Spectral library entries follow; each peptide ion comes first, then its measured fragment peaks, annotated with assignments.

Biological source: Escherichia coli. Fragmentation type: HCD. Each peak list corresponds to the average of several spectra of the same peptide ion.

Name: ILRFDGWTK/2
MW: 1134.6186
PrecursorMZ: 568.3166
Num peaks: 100
84.045 9
84.081 67 Imm-K-NH3
86.097 100 Imm-L/I
87.056 18
101.071 8
101.108 7 Imm-K
102.055 11
110.072 13
115.087 8
116.071 6
119.082 7
120.081 17 Imm-F
127.087 9
129.102 90 y1-H2O
130.065 63
130.087 60 y1-NH3
136.076 8
143.118 6
147.113 86 y1
155.081 8
157.134 23
159.077 7
159.092 25 Imm-W
169.134 8
173.129 10
175.119 12
183.113 11
183.150 7
185.129 18
186.124 6
197.128 8
199.181 17 a2
200.139 9
201.124 34
211.144 7
212.103 16
213.125 5
217.138 7
218.150 10
226.119 22
227.176 7 b2
229.128 11
229.156 7
230.114 21
230.151 16 y2-H2O
234.124 6
244.130 11
244.166 12
248.161 54 y2
256.166 7
263.139 10
269.125 9
282.146 6
288.204 7
301.152 23
339.204 5
340.161 8
354.213 7
358.209 16
383.276 8 b3
412.256 14
419.253 7
430.743 21
454.770 13
467.781 7
468.249 5
482.310 18
491.262 19 y4
494.784 6
495.277 5
508.288 13
519.304 15
559.311 9 parent-H2O^2+
559.817 16
578.304 5
581.330 6
623.316 14
645.373 48 b5
680.404 7
681.404 11
702.394 32 b6
709.436 8
721.465 13
754.356 21
761.377 6
767.364 7
788.407 7
812.496 5
837.497 8
842.455 6
860.476 49 a7
888.474 45 b7
908.532 12
917.486 12
934.549 5
945.505 12
961.527 17 a8
971.511 13 b8-H2O
989.520 17 b8
1007.534 6
Conf.: very strong